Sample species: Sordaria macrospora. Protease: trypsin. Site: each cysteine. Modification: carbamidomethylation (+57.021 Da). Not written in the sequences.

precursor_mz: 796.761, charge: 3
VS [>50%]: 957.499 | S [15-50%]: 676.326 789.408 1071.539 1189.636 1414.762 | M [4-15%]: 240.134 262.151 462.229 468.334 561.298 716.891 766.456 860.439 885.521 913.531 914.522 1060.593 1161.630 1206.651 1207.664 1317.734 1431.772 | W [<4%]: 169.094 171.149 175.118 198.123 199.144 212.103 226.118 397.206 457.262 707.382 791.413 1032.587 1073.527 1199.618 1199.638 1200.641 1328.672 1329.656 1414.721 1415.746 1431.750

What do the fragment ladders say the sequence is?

The precursor, m/z 796.761 with charge state 3+, has neutral mass 2387.261 Da.

With water plus a proton (19.018) as the starting point, the y ladder from the C-terminus reads:
y1 175.118: +156.100 = R
y2 262.151: +87.033 = S
y4 462.229: +200.078 = a gap that fits A + E (order open)
y5 561.298: +99.069 = V
y6 676.326: +115.028 = D
y7 789.408: +113.082 = L/I
y8 860.439: +71.031 = A
y9 957.499: +97.060 = P
y10 1071.539: +114.040 = N
y11 1199.638: +128.099 = K
y12 1328.672: +129.034 = E
Mass difference, last y ion to MH+: 1059.60 = unidentified residues

b ions: N-terminus first, starting mass one proton (1.007):
b2 199.144: +198.137 = a gap consistent with V + V
b4 468.334: +269.190 = a gap that fits L/I + R (order open)
b ion 766.456: +298.122 = unidentified residues
b ion 913.531: +147.075 = F
b ion 1060.593: +147.062 = F
b ion 1189.636: +129.043 = E
b ion 1317.734: +128.098 = K
b ion 1431.772: +114.038 = N

Combined: [198.137 Da][269.190 Da][298.122 Da]FFEKNPALDV[200.078 Da]SR. These steps give only the mass of each gap. L = Leu or Ile.

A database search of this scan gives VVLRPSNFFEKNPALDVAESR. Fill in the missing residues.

VV accounts for the 198.137 gap (calc. 198.137).
LR accounts for the 269.190 gap (calc. 269.185).
PSN accounts for the 298.122 gap (calc. 298.128).
AE accounts for the 200.078 gap (calc. 200.080).
Calculated mass 2387.260 Da; observed 2387.261 Da.

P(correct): 99%
Matched peaks: a2 171.149, y1 175.118, b2 199.144, int NP 212.103, y2 262.151, int PALD 397.206, b8^2 457.262, y4 462.229, b4 468.334, y5 561.298, y6 676.326, b12-18^2 707.382, b7 766.456, y7 789.408, y8 860.439, b8 913.531, y9 957.499, b9 1060.593, y10 1071.539, b10 1189.636, y11 1199.638, y11 iso1 1200.641, b11 1317.734, y12 1328.672, b12 1431.772